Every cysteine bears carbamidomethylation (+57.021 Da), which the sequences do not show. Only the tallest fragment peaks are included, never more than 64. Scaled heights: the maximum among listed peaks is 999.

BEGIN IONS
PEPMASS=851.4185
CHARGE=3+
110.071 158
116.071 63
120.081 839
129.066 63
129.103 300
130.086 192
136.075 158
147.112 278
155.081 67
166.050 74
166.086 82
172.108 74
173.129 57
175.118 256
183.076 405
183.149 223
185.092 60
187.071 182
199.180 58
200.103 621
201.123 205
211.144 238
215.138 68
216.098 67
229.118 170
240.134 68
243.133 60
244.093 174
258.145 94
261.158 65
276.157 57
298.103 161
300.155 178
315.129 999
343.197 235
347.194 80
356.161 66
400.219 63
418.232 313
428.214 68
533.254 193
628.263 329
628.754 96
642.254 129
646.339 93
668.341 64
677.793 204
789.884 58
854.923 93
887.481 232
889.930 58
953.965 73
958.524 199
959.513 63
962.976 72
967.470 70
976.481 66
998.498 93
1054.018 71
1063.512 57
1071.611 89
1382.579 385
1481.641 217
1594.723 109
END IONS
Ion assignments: int(AG) = 129.066, y1-H2O = 129.103, y1-NH3 = 130.086, y1 = 147.112, a2 = 172.108, b2-NH3 = 183.076, int(DA) = 187.071, b2 = 200.103, int(DI-CO) = 201.123, int(IE-CO) = 215.138, int(QD-CO) = 216.098, int(DI) = 229.118, int(IE) = 243.133, int(QD) = 244.093, y2-H2O = 258.145, y2 = 276.157, b3-NH3 = 298.103, int(LDA) = 300.155, b3 = 315.129, y3 = 347.194, y4-H2O = 400.219, y4 = 418.232, b4 = 428.214, y5 = 533.254, y6 = 646.339, y9 = 887.481, y20-H2O^2 = 953.965, y10 = 958.524, y20^2 = 962.976, y21^2 = 998.498, y22-H2O^2 = 1054.018, y11 = 1071.611, b14 = 1382.579, b15 = 1481.641, b16 = 1594.723
Proposed peptide: AQDIEAGDGTTSVVVIAGALLDAAEK with a calcium ion in place of two protons (+37.947 Da) (unlocalised) - probable, 90%
Measured neutral mass: 2551.234 Da

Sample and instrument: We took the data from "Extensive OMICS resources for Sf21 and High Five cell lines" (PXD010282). The study's record names Spodoptera frugiperda and Trichoplusia ni. Sample conditions: strain: Sf21; material: cells; extract: tryptic peptides, high pH reversed-phase prefractionated; method: MaxQuant Andromeda peak list, HCD FTMS. The proteins underwent trypsin digestion. Multiply charged fragments may be listed at their singly charged m/z, since the data were charge-deconvoluted.